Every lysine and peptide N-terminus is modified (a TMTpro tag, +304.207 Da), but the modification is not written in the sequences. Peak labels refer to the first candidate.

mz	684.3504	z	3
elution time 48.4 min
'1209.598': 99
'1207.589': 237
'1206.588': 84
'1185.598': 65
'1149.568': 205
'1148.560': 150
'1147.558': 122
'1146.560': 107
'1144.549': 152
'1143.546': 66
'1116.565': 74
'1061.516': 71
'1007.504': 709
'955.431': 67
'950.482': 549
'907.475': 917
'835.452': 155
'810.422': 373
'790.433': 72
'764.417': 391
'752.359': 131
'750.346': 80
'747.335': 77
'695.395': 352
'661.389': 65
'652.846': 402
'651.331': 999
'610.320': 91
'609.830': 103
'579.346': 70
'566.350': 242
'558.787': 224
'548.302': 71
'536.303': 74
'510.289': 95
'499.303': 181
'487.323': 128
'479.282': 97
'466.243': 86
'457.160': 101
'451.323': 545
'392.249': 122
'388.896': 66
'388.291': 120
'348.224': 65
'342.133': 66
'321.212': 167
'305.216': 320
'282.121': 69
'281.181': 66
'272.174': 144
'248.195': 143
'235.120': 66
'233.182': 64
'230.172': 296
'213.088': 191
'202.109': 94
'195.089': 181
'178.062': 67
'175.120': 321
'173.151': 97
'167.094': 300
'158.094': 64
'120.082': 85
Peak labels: b4 at 651.331; y5 at 907.475; b8 at 1007.504; b7 at 950.482; y1 at 451.323; b5 at 764.417; y4 at 810.422; y3 at 695.395; tag ion at 305.216; internal-GH-28 at 167.094; y2 at 566.350; internal-PD at 213.088; internal-GH at 195.089; b6 at 835.452; b1 at 392.249; internal-PDED at 457.160; b2 at 479.282; b3 at 536.303; internal-HP at 235.120; internal-PDE at 342.133
Match: SSGDLADGHPDEDK (prob. 99%)
PTMs: only the fixed ones; Error: +9.4 ppm; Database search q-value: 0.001; Protein: Transmembrane protein 278 (Tmem278, Q3TYP4); Protein positions: 154-167; Measured neutral mass: 2050.029 Da; Stretches of unproven order: none

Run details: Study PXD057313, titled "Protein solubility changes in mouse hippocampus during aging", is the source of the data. The sample is from Mus musculus. Experimental condition: run type: fraction series; material: hippocampus; fraction: 15. For digestion, trypsin was used. Spectra were recorded on Orbitrap Exploris 480 using HCD fragmentation.